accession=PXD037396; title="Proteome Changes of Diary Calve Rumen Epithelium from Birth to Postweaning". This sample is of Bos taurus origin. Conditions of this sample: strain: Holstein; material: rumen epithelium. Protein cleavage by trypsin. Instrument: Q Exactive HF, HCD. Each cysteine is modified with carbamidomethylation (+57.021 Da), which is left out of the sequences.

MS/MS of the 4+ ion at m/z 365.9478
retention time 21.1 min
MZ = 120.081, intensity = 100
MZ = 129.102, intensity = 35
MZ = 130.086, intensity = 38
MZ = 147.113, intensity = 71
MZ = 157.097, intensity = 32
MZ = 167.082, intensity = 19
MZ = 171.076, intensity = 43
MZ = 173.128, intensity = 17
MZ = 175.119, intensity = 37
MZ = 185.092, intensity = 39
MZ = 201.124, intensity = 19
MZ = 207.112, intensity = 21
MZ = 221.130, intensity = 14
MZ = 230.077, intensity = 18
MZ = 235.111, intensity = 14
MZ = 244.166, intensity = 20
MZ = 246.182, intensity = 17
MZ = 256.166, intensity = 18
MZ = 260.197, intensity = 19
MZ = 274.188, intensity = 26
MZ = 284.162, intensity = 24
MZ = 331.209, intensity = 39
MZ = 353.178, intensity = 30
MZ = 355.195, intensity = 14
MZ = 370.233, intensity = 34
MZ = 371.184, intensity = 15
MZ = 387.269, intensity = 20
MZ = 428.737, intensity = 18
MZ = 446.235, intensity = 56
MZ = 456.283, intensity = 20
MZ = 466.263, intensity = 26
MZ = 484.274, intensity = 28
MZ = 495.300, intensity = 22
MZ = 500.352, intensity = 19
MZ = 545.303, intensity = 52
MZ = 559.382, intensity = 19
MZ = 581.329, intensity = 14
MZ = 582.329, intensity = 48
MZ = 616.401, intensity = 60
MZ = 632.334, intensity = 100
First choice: FSLQDMPNKKPR (confidence 90%)
Mods: none
Elemental formula: C64H105N19O18S
Error: +1.0 ppm
Share of listed intensity explained: 16%
Cleavages seen: 3 of 11
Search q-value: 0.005
Neutral mass: 1459.762 Da
Residues the ladder does not order: F1-S2, L3-M6, P7-P11
Interpreted peaks: imm. F 120.081 | y1 175.119 | a2 207.112 | b2 235.111 | y6++ 370.233